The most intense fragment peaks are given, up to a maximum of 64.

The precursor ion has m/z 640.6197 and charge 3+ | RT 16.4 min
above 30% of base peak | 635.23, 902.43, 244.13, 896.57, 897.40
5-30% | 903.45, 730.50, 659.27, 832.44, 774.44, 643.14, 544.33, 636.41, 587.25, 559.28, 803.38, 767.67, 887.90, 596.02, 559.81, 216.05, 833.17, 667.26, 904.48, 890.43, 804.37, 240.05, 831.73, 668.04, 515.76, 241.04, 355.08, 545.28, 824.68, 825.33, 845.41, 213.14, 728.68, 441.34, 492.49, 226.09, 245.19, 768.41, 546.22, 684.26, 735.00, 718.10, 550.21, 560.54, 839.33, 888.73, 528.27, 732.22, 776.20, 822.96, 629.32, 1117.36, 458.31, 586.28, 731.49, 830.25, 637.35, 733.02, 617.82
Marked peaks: y2 244.13, b4 458.31, y10++ 515.76, y5 544.33, y5 isotope 545.28, y11++ or a5 559.28, b11++ 596.02, y6 659.27, y13++ 667.26, y7 730.50, y7 isotope 731.49, y15++ 767.67, b15++ 774.44, b7 803.38, y16-H2O++ 822.96, y8 845.41, b8 890.43, y17++ 896.57, y9 902.43, y9 isotope 903.45
Hits:
#1 KEEAESESKGDADGNEPK, 99%
PTMs: none
Backbone bonds with an ion: 13 of 17
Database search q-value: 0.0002
Neutral mass: 1918.837 Da
Order taken from the database: S6-E7, G14-N15, P17-K18

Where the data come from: Sampled organism(s): Arabidopsis thaliana. Recorded for this sample: genotype: DCS6 overexpression (YFP tag); treatment: immunoprecipitation bait DCS6 (YFP tag). enzyme=trypsin. Tandem mass spectra were obtained on Orbitrap Fusion by means of HCD fragmentation. The fragment scans are low resolution (about ±0.5 m/z).